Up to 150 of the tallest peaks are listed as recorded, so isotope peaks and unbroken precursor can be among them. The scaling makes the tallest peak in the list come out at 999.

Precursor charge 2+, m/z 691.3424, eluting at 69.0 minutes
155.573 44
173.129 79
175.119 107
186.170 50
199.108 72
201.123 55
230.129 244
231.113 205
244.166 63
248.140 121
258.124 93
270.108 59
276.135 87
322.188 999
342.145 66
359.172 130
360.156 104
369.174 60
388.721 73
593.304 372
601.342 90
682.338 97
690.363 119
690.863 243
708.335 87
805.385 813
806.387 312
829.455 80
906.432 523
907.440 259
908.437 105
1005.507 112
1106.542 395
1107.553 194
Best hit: QFTVTPDGVDFR [0.99]
Chemical formula: C62H92N16O20
Theoretical neutral mass: 1380.6674 Da
Intensity explained: 79%
Bonds covered: 8 of 11
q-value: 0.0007
Species: Mus musculus
Precursor neutral mass: 1380.670 Da
Stretches of unproven order: Q1-F2, G8-D10
Explained peaks:
y(2) 322.188
y(7) 805.385
y(8) 906.432
y(10) 1106.542
y(5) 593.304
y(7) iso1 806.387
y(8) iso1 907.440
y(10) iso1 1107.553
b(3)-H2O 359.172
a(2) 248.140
y(9) 1005.507
y(1) 175.119
y(8) iso2 908.437
b(3)-NH3 360.156
precursor-H2O++ 682.338
b(2)-H2O 258.124
b(2) 276.135
y(6) 708.335
int. TV-CO 173.129
int. TP 199.108
int. PDG 270.108
int. TV 201.123

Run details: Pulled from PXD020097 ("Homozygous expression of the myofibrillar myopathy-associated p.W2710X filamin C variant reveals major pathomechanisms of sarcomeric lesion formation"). Sample source (organism): Mus musculus. Recorded for this sample: material: soleus muscle fiber sarcoplasm, laser-microdissected; extract: tryptic digest. The protease here was trypsin. Instrument used: Q Exactive.